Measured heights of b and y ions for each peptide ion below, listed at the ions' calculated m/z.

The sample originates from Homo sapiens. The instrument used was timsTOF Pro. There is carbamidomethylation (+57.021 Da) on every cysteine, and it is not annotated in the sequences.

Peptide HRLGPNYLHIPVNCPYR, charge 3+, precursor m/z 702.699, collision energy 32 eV
m=453.219;h=755 = y7^2+
m=509.761;h=555 = y8^2+
m=544.791;h=766 = b9^2+
m=578.290;h=999 = y9^2+
m=634.832;h=699 = y10^2+
m=838.432;h=888 = b7
m=884.957;h=266 = b15^2+
m=951.516;h=599 = b8
m=1018.514;h=444 = y8
m=1088.575;h=255 = b9

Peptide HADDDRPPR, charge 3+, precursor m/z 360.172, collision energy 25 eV
m=263.166;h=999 = y4^2+
m=272.172;h=610 = y2
m=320.680;h=683 = y5^2+
m=324.130;h=778 = b3
m=369.224;h=789 = y3
m=378.193;h=589 = y6^2+
m=435.707;h=515 = y7^2+
m=439.157;h=158 = b4
m=471.225;h=768 = y8^2+

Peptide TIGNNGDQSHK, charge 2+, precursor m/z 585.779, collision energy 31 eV
m=284.172;h=999 = y2
m=499.262;h=594 = y4
m=614.289;h=648 = y5
m=671.311;h=297 = y6
m=785.354;h=540 = y7
m=956.418;h=999 = y9

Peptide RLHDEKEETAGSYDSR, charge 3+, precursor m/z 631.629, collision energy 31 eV
m=261.643;h=801 = b4^2+
m=262.151;h=919 = y2
m=270.192;h=365 = b2
m=377.178;h=166 = y3
m=390.212;h=357 = b6^2+
m=407.251;h=452 = b3
m=454.733;h=999 = b7^2+
m=519.254;h=206 = b8^2+
m=522.278;h=666 = b4
m=540.241;h=436 = y4
m=557.736;h=531 = y10^2+
m=569.778;h=959 = b9^2+
m=605.297;h=404 = b10^2+
m=621.784;h=190 = y11^2+
m=627.273;h=452 = y5
m=633.807;h=563 = b11^2+
m=651.321;h=777 = b5
m=677.323;h=468 = b12^2+
m=684.295;h=967 = y6
m=686.305;h=539 = y12^2+
m=755.332;h=809 = y7
m=779.416;h=801 = b6
m=812.348;h=103 = y14^2+
m=816.368;h=682 = b14^2+
m=856.380;h=270 = y8
m=908.458;h=166 = b7
m=985.422;h=404 = y9
m=1114.465;h=270 = y10
m=1242.560;h=278 = y11